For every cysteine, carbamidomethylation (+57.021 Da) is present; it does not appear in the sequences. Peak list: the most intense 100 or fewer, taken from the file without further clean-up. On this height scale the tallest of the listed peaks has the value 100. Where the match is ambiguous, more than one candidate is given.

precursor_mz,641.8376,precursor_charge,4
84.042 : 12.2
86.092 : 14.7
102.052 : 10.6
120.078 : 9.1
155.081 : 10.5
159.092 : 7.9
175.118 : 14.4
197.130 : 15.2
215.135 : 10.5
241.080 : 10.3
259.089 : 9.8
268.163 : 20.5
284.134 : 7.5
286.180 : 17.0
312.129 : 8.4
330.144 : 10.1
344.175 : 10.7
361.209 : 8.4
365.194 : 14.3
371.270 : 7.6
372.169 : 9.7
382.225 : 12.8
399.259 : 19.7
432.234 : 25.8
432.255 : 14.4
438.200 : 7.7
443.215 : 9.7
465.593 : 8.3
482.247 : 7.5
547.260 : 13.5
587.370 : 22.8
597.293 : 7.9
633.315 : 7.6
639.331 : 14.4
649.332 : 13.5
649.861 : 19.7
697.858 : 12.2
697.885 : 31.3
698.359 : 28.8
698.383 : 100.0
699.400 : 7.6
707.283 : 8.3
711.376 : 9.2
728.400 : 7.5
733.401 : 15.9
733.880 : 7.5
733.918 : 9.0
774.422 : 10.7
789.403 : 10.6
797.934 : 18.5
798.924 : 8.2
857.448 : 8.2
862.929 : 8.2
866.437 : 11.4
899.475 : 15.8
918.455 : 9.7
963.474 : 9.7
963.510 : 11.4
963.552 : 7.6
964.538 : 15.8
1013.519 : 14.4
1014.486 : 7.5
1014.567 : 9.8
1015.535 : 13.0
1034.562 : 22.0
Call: LTAIIEEAEEAPGARPQLQDAWR
P(correct): 0.90
Error: +7.1 ppm | Cleavages seen: 10 of 22 | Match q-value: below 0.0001 | Protein's organism: Homo sapiens | Measured neutral mass: 2563.321 Da
Explained peaks:
W immonium	159.092
y1	175.118
b2-18	197.130
b2	215.135
b3-18	268.163
b3	286.180
y2-17	344.175
b4	399.259
y3	432.234
IEEA internal	443.215
y4	547.260
y11^2	649.332
y12^2	697.858
y13^2	733.401
y14-17^2	789.403
y8	1013.519

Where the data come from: The sample is from Homo sapiens. The sample: strain: 414C2 induced pluripotent stem cell line; material: cells. The digestion used trypsin. Measured on TripleTOF 5600.